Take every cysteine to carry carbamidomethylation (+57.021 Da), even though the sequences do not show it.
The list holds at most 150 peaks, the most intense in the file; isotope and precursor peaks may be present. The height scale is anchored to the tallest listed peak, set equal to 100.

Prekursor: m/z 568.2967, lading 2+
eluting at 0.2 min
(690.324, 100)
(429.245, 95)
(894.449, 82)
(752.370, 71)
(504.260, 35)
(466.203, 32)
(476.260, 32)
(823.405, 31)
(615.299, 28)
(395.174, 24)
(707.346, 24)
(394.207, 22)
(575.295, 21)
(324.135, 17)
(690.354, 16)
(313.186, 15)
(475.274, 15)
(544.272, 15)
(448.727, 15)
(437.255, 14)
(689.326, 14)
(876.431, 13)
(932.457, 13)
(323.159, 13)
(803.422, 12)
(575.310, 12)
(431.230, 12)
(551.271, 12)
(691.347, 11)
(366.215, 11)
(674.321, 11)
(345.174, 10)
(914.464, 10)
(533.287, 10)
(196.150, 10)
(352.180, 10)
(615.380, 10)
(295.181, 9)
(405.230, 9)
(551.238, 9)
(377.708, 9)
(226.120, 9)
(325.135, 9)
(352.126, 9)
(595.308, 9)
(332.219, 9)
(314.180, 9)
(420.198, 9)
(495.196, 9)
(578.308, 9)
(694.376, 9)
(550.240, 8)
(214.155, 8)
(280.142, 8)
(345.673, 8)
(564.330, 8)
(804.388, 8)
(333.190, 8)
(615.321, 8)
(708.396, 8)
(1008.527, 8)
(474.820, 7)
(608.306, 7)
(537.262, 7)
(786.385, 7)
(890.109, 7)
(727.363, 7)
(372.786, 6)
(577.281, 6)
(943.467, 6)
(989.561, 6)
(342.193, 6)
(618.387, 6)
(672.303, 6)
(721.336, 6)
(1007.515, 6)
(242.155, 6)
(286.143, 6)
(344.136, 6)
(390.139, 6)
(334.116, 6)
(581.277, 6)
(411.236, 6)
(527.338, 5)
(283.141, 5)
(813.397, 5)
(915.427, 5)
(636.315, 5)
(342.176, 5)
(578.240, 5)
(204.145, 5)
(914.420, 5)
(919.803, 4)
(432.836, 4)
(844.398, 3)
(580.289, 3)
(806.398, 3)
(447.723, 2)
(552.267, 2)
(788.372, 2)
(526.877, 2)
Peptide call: QLAAHADPQGK
Conf.: 99%
Chemical formula: C48H78N16O16 | Error: +0.6 ppm | Intensity explained: 49% | Cleavages seen: 8 of 10 | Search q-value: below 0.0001 | Protein: Thyroxine-binding globulin (LOC116057271, A0A8D0DH66) | Location: 75-85 | Neutral mass: 1134.579 Da
Peak assignments: 214.155: a2; 226.120: internal-PQ; 280.142: internal-AAH; 283.141: internal-PQG; 313.186: b3; 314.180: y3-H2O; 345.174: b7-H2O++; 345.673: b7-H2O++ iso1; 366.215: b4-H2O; 411.236: y4-H2O; 429.245: y4; 447.723: y9++; 504.260: y10++; 544.272: y5; 575.295: b6-NH3; 689.326: b7-H2O; 690.324: b7-NH3; 707.346: b7; 752.370: y7; 786.385: b8-H2O; 804.388: b8; 823.405: y8; 876.431: y9-H2O; 894.449: y9; 915.427: b9-NH3; 932.457: b9; 1007.515: y10; 1008.527: y10 iso1

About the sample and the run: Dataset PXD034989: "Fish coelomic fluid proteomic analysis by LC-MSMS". The digesting enzyme was trypsin. Mass spectrometer used: timsTOF Pro.